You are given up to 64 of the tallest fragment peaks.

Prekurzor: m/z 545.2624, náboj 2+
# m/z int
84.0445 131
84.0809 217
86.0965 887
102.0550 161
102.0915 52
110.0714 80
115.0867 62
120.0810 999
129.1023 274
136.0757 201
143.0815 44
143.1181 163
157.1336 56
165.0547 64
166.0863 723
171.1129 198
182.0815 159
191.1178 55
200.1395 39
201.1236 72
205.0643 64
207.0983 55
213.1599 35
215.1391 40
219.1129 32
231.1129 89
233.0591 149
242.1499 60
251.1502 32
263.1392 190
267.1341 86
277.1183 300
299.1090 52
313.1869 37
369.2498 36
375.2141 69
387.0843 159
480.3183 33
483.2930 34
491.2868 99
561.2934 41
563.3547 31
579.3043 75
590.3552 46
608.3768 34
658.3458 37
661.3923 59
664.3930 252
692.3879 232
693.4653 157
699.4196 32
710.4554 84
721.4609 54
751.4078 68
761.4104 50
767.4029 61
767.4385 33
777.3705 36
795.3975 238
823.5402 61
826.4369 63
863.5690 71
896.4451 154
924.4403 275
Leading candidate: FARFGICEF (prob. 0.99)
Formula: C52H72N12O12S | Matched intensity: 62% | Cleavages seen: 6 of 8 | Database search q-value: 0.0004 | Source protein: High affinity cAMP-specific and IBMX-insensitive 3',5'-cyclic phosphodiesterase 8A (PDE8A, O60658) | Location: 522-530 | Neutral mass: 1088.510 Da | Order taken from the database: F1-A2, F4-G5
Fragment annotation: {"imm(E-H2O)": 84.0445, "imm(L/I)": 86.0965, "imm(E)": 102.0550, "imm(F)": 120.0810, "internal GI-CO": 143.1181, "y1": 166.0863, "internal GI": 171.1129, "a2": 191.1178, "internal CE-CO": 205.0643, "b2": 219.1129, "internal CE": 233.0591, "y2-H2O": 277.1183, "b3": 375.2141, "b5-H2O": 561.2934, "b5": 579.3043, "a6": 664.3930, "b6": 692.3879, "a7": 767.4029, "b7": 795.3975, "a8": 896.4451, "b8": 924.4403}

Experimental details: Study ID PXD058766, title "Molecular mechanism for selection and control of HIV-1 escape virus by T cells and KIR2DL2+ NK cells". The study's record names Homo sapiens and Human immunodeficiency virus 1. The sample: strain: CD4.221-C*12:02; material: B lymphoblastoid cells; treatment: HIV-1 NL4-3 PolV472A infection; genotype: virus Pol V472A mutant; time: 3 days post infection; extract: HLA class I peptides (W6/32 immunoprecipitation); fraction: even fraction pool. Sample preparation did not include digestion with a protease. MS used: Q Exactive HF.